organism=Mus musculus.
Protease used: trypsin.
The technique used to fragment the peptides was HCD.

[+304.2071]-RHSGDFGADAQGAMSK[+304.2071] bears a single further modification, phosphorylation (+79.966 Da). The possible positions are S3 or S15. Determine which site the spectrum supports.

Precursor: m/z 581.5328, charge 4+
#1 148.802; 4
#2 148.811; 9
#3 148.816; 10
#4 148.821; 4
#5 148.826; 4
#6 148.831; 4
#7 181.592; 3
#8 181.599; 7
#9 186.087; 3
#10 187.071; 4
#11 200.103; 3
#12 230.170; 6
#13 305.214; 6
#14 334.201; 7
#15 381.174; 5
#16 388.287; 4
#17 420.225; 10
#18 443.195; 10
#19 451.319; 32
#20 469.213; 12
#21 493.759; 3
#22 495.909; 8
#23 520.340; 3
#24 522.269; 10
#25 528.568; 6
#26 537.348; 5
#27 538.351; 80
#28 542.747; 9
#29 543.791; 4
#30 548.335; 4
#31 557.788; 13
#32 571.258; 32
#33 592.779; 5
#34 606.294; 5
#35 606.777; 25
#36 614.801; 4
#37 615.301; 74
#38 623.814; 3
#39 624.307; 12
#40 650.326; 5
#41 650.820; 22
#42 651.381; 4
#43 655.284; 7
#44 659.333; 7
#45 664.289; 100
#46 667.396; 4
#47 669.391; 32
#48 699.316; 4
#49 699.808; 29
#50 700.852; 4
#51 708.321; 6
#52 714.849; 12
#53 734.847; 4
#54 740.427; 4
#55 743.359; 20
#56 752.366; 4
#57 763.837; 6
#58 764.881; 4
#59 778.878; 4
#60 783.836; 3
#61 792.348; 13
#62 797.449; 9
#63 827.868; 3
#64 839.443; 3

[+304.2071]-RHS[+79.9663]GDFGADAQGAMSK[+304.2071], with S3 as the site. y2 at 538.351, b9^2+ at 664.289 and y3 at 669.391: consistent with S3, not with S15.

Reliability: 0.99
Assigned peaks: 186.087: int QG, 187.071: int AD, 200.103: int AQ, 305.214: tag ion, 334.201: b3-H3PO4^2+, 381.174: b7^3+, 420.225: b5-H3PO4^2+, 443.195: b9^3+, 451.319: y1, 469.213: b5^2+, 493.759: b6-H3PO4^2+, 520.340: y2-H2O, 522.269: b7-H3PO4^2+, 528.568: b12^3+, 538.351: y2, 542.747: b6^2+, 557.788: b8-H3PO4^2+, 571.258: b7^2+, 606.777: b8^2+, 615.301: b9-H3PO4^2+, 650.820: b10-H3PO4^2+, 651.381: y3-H2O, 655.284: b9-H2O^2+, 664.289: b9^2+, 667.396: b3-H3PO4, 669.391: y3, 699.808: b10^2+, 714.849: b11-H3PO4^2+, 740.427: y4, 743.359: b12-H3PO4^2+, 763.837: b11^2+, 778.878: b13-H3PO4^2+, 783.836: b12-NH3^2+, 792.348: b12^2+, 797.449: y5, 827.868: b13^2+, 839.443: b5-H3PO4